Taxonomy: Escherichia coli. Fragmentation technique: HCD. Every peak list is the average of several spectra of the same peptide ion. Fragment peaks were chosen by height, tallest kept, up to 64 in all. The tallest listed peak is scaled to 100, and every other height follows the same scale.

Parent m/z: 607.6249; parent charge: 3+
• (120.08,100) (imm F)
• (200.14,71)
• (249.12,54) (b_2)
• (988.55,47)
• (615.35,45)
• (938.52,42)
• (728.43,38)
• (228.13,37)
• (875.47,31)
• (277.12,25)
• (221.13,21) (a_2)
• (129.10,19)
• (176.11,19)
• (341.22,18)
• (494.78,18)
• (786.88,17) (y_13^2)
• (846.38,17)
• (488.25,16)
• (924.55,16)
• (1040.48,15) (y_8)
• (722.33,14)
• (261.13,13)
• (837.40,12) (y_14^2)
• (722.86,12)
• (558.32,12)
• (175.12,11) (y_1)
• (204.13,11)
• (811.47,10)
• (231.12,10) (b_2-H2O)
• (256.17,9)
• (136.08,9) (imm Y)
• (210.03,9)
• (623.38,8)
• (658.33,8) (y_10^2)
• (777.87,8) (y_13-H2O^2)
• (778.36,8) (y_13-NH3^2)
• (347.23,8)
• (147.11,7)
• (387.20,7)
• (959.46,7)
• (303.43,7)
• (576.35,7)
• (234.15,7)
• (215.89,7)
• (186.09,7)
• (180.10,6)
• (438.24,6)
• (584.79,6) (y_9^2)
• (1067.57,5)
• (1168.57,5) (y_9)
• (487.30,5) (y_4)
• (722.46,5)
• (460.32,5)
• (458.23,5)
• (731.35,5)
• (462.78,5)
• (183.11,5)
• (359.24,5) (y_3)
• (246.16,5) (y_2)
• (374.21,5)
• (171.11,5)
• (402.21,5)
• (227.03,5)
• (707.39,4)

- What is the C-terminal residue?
  R = arginine.

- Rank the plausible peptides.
  1) FTEGAFKDWGY[+31.9898]QLAR (confidence 0.99)